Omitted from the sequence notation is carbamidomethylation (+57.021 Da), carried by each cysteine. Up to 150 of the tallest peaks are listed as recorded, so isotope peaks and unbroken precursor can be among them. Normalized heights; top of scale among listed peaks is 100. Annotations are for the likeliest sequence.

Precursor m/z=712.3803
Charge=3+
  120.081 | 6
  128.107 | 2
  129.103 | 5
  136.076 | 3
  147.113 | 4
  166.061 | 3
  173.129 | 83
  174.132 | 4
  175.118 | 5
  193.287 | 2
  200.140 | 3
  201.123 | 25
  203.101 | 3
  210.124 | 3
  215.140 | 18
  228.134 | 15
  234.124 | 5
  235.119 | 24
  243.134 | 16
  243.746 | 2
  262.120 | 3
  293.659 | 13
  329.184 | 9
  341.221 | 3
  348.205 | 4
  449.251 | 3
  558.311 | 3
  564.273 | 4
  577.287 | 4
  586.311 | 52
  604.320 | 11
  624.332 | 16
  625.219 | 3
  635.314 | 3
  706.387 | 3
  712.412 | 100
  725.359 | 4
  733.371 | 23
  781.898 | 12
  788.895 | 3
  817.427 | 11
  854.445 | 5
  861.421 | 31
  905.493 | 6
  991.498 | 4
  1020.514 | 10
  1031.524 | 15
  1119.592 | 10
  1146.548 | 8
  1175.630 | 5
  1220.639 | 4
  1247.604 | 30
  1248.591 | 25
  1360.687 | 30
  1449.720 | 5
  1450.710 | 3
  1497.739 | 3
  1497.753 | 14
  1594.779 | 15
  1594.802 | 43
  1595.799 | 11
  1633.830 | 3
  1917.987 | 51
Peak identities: y(1) at 175.118 | y(4) at 604.320 | y(5) at 733.371 | y(6) at 861.421 | y(8) at 1031.524 | y(9) at 1146.548 | y(10) at 1247.604 | y(11) at 1360.687 | y(12) at 1497.739 | y(13) at 1594.802 | y(14)(2+) at 854.445 | b(2) at 201.123 | b(3) at 329.184 | b(11) at 1175.630 | y(4)-H2O at 586.311 | y(13)-H2O(2+) at 788.895 | y(16)-NH3 at 1917.987 | a(2) at 173.129 | parent-H2O(3+) at 706.387 | int VQ-CO at 200.140 | int IT at 215.140 | int VQ at 228.134 | int PH at 235.119 | int QVI at 341.221 | int IPH at 348.205 | int PHIT at 449.251 | int PHITD at 564.273 | int PHITDA at 635.314 | a(2) 13C at 174.132 | y(13) 13C at 1595.799
Leading candidate: TVQVIPHITDAVQEW(ox)VQR
Probability correct: 70%
Lower-ranked matches: n/a
Measured neutral mass: 2134.119 Da

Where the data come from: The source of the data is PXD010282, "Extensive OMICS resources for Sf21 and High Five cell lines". Species listed for the study: Spodoptera frugiperda and Trichoplusia ni. Experimental condition: strain: High Five; material: cells; extract: tryptic peptides, high pH reversed-phase prefractionated; method: MaxQuant Andromeda peak list, HCD FTMS. The digest was prepared with trypsin. Where isotope peaks gave a fragment's charge, it was converted to its singly charged m/z.